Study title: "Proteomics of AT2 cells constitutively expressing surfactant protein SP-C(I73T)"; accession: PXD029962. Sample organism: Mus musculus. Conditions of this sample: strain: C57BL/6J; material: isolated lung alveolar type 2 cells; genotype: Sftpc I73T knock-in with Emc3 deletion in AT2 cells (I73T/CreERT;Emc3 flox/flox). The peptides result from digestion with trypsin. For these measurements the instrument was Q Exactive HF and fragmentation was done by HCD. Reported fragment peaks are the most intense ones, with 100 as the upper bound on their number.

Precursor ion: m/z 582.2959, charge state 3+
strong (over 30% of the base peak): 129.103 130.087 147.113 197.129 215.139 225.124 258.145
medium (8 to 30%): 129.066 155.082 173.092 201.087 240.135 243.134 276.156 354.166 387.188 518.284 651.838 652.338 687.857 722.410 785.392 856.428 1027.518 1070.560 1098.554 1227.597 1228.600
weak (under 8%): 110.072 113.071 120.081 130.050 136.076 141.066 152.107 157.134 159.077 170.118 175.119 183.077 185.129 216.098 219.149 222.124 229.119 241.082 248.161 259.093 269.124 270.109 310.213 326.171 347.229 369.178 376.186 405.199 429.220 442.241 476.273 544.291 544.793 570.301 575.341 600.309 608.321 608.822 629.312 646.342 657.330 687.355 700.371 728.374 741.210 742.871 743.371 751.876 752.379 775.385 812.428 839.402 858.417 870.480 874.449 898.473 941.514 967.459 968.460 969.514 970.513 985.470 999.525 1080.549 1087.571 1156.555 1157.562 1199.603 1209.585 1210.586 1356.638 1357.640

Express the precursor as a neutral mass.
That works out to 1743.866 Da: (m/z − 1.00728) × 3.

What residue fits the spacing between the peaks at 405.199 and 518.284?
Difference 113.085, in line with leucine or isoleucine (L/I) (residue mass 113.084).

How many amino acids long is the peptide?
Length: 15 residues.

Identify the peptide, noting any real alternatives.
ELEASQGRVEQLEEK (0.99)

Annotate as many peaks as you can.
* 129.103 = y1-H2O
* 130.087 = y1-NH3
* 141.066 = int AS-H2O
* 147.113 = y1
* 159.077 = int AS
* 173.092 = int EA-CO
* 183.077 = int EA-H2O
* 201.087 = int EA
* 215.139 = a2
* 216.098 = int SQ
* 225.124 = b2-H2O
* 229.119 = int VE
* 241.082 = int EE-H2O
* 243.134 = b2
* 258.145 = y2-H2O
* 259.093 = int EE
* 276.156 = y2
* 354.166 = b3-H2O
* 387.188 = y3-H2O
* 405.199 = y3
* 429.220 = y7-NH3 2+
* 442.241 = int GRVE
* 518.284 = y4
* 544.291 = y9 2+
* 544.793 = y9 2+ 13C
* 608.321 = y10 2+
* 608.822 = y10 2+ 13C
* 629.312 = y5-NH3
* 646.342 = y5
* 651.838 = y11 2+
* 652.338 = y11 2+ 13C
* 687.355 = y12 2+
* 687.857 = y12 2+ 13C
* 742.871 = y13-H2O 2+
* 743.371 = y13-H2O 2+ 13C
* 751.876 = y13 2+
* 752.379 = y13 2+ 13C
* 775.385 = y6
* 874.449 = y7
* 1087.571 = y9
* 1199.603 = a11
* 1209.585 = b11-H2O
* 1210.586 = b11-H2O 13C
* 1227.597 = b11
* 1228.600 = b11 13C

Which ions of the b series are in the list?
b2 and b11.

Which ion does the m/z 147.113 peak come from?
m/z 147.113 = y1; the last residue (K), charge 1+.